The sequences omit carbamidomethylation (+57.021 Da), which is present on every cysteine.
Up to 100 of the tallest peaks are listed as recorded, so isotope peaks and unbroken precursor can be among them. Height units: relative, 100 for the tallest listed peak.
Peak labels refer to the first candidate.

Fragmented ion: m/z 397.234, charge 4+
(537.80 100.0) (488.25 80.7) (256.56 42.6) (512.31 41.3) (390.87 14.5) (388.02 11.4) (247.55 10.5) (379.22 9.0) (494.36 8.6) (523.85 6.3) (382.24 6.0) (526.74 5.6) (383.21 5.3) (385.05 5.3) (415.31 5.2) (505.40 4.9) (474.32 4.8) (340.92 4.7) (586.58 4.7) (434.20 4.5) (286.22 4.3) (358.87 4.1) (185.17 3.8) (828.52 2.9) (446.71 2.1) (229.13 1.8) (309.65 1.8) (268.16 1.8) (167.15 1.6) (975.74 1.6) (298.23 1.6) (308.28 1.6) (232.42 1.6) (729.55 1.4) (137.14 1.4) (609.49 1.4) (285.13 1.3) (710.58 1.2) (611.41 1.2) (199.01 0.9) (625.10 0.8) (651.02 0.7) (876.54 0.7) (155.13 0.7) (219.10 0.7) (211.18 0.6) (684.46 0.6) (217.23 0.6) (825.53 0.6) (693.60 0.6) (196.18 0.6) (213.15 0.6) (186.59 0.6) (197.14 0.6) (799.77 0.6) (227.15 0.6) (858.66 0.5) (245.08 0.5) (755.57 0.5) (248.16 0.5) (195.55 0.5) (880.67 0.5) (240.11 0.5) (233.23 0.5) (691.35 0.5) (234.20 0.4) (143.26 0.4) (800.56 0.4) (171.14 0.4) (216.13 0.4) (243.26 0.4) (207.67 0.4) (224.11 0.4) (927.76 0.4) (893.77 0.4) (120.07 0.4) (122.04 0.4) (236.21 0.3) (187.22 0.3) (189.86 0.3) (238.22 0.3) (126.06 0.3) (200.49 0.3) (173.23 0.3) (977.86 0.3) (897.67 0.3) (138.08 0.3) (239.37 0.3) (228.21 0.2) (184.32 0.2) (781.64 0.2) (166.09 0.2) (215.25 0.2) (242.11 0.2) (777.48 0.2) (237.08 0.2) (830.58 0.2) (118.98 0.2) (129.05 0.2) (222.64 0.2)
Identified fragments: 537.80: b9^2+; 488.25: b8^2+; 256.56: y4^2+; 512.31: y4; 379.22: y6^2+; 494.36: y4-H2O; 415.31: y3; 586.58: b10^2+; 286.22: y2; 185.17: y1; 828.52: b7
Best match: K(+8)LDK(+8)EVVFVPETR(+10) - 99%
Modified residues: a heavy SILAC label on K1, a heavy SILAC label on K4 and a heavy SILAC label on R13 | Elemental formula: C53[13C]18H118N10[15N]8O21 | Bond coverage: 6 of 12 | Organism: Staphylococcus aureus | Measured neutral mass: 1584.907 Da | Order not fixed by the main ion series: K1-V7

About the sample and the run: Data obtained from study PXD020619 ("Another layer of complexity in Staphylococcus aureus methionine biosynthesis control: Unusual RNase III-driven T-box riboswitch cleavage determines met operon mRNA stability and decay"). The sample was obtained from Staphylococcus aureus subsp. aureus str. Newman. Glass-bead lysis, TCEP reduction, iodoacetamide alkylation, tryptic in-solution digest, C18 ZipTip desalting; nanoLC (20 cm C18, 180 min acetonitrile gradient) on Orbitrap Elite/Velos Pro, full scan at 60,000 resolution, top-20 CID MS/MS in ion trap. Conditions of this sample: strain: Newman; material: cells; medium: chemically defined medium without methionine; treatment: methionine addition after methionine deprivation; dose: 10 mM methionine. Digestion of the proteins employed trypsin. Low-resolution MS/MS; allow 0.5 m/z on fragment masses.